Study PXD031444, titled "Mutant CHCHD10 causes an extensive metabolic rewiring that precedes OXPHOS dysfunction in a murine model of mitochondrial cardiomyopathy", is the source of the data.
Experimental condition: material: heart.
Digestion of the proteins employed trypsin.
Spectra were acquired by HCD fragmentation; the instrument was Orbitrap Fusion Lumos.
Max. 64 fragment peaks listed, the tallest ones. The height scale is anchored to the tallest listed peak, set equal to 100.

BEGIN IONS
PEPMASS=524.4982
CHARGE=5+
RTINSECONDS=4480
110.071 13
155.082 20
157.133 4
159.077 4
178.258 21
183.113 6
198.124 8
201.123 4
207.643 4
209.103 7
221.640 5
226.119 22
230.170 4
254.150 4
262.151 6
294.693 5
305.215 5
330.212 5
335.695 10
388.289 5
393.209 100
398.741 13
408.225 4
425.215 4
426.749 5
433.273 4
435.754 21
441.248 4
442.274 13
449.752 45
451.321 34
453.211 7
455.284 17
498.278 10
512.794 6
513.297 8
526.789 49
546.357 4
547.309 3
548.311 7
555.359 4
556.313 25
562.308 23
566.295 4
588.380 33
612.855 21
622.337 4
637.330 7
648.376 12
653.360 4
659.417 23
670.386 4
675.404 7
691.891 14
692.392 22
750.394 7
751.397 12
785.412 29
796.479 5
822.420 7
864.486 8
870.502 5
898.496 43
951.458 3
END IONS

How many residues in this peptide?
The peptide is 19 residues long.

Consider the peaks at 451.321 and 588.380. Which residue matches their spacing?
Subtraction gives 137.059, which matches the residue mass of histidine (H) (137.059).

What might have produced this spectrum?
[+304.2071]-HLDDLPGALSALSDLHAHK[+304.2071], 0.99

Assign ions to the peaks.
  110.071 imm(H)
  155.082 int. PG
  159.077 int. SA
  183.113 int. LS-18
  201.123 int. LS
  209.103 int. HA
  221.640 b1^2+
  226.119 int. PGA
  294.693 y2^2+
  305.215 cleaved tag
  330.212 y3^2+
  335.695 b3^2+
  393.209 b4^2+
  398.741 y4^2+
  442.274 b1
  449.752 b5^2+
  451.321 y1
  453.211 int. SDLH
  455.284 y5^2+
  498.278 b6^2+
  512.794 y6^2+
  513.297 y6^2+ M+1
  526.789 b7^2+
  547.309 y7-18^2+
  555.359 b2
  556.313 y7^2+
  562.308 b8^2+
  588.380 y2
  612.855 y8^2+
  648.376 y9^2+
  653.360 b10-18^2+
  659.417 y3
  670.386 b3
  691.891 y10^2+
  692.392 y10^2+ M+1
  785.412 b4
  796.479 y4
  870.502 a5
  898.496 b5